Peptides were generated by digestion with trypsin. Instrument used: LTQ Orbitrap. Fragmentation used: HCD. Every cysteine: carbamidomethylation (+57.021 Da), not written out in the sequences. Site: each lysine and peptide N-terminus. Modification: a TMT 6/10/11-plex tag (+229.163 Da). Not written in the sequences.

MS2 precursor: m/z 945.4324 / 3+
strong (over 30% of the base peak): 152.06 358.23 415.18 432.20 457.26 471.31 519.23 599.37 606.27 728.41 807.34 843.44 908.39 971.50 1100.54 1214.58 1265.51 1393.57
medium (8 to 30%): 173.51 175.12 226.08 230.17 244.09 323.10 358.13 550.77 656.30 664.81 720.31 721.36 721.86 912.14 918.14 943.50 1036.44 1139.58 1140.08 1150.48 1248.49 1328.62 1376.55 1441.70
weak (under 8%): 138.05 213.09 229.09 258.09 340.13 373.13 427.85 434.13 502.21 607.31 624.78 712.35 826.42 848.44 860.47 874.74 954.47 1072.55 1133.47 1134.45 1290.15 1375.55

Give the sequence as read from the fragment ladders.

For the precursor at m/z 945.4324 in charge state 3+, the neutral mass is 2833.275 Da.

y ions in order from the C-terminus, measured from water plus a proton (19.018):
y1 175.12: +156.10 = R
y3 432.20: +257.08 = maybe C(+57.02) + P; order not shown
y4 519.23: +87.03 = S
y5 606.27: +87.04 = S
y6 720.31: +114.04 = N
y7 807.34: +87.03 = S
y8 908.39: +101.05 = T
y9 1036.44: +128.05 = Q
y10 1150.48: +114.04 = N
y11 1265.51: +115.03 = D
y12 1393.57: +128.06 = Q
MH+ minus the last y ion: 1440.71 = a gap of unknown composition

b series, read from the N-terminus, starting from a proton (1.007):
b1 358.23: +357.22 = Q with the terminal +229.16
b2 471.31: +113.08 = L/I
b3 599.37: +128.06 = Q
b4 728.41: +129.04 = E
b5 843.44: +115.03 = D
b6 971.50: +128.06 = Q
b7 1100.54: +129.04 = E
b8 1214.58: +114.04 = N
b9 1328.62: +114.04 = N
b10 1441.70: +113.08 = L/I

Combined: QLQEDQENNLQDNQTSNSS[257.08]R. These steps give only the mass of each gap. L stands for leucine or isoleucine, which have the same mass.

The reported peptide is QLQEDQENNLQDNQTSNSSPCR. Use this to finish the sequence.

257.08 = PC[+57.0215] (calculated 257.083)
Whole peptide: calculated 2833.274 Da, measured 2833.275.

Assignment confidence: 99%
Labelled peaks:
175.12	y1
229.09	int NN
230.17	cleaved tag
244.09	int DQ
258.09	int PC
340.13	int ENN-H2O
358.13	int ENN
358.23	b1
373.13	int QED
415.18	y3-NH3
432.20	y3
471.31	b2
502.21	y4-NH3
519.23	y4
599.37	b3
606.27	y5
720.31	y6
728.41	b4
807.34	y7
826.42	b5-NH3
843.44	b5
908.39	y8
943.50	a6
954.47	b6-NH3
971.50	b6
1036.44	y9
1072.55	a7
1100.54	b7
1133.47	y10-NH3
1150.48	y10
1214.58	b8
1248.49	y11-NH3
1265.51	y11
1328.62	b9
1375.55	y12-H2O
1376.55	y12-NH3
1393.57	y12
1441.70	b10